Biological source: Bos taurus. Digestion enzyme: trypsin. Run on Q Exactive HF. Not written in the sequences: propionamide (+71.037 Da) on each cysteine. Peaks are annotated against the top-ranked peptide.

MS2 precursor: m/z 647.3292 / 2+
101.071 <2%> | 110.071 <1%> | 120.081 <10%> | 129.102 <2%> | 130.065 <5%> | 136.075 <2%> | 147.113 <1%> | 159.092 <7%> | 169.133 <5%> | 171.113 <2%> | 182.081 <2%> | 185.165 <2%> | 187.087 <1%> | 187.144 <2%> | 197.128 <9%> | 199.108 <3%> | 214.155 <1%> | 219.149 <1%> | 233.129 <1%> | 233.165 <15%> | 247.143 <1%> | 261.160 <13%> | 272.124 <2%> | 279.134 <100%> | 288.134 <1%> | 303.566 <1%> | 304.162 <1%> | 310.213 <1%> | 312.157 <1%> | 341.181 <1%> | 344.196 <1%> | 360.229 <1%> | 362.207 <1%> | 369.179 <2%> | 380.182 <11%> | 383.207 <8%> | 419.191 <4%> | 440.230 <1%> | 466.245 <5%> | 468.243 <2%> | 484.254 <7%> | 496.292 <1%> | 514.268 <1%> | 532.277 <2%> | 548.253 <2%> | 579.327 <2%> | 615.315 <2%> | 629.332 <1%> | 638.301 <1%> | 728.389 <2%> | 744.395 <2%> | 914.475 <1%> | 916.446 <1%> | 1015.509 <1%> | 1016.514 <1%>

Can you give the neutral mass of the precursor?
Evaluating 2 × (m/z − 1.00728) gives 1292.644 Da.

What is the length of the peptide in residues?
Its length is 11 residues.

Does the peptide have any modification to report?
No, nothing to report.

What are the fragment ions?
y1 at 182.081, y2 at 279.134, y3 at 380.182, b2 at 261.160, b3 at 360.229, b5 at 532.277, b6 at 629.332, b8 at 914.475, y4-H2O at 548.253, b5-H2O at 514.268, a2 at 233.165, PV-CO internal at 169.133, TP-CO internal at 171.113, PV internal at 197.128, TP internal at 199.108, FV-CO internal at 219.149, FV internal at 247.143, VGD internal at 272.124, WT internal at 288.134, DPV internal at 312.157, VGDP internal at 369.179, PVW internal at 383.207, FVGD internal at 419.191, PVWT internal at 484.254, Imm-F at 120.081, Imm-Y at 136.075, Imm-W at 159.092

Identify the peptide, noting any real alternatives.
* LFVGDPVWTPY	confident, 99%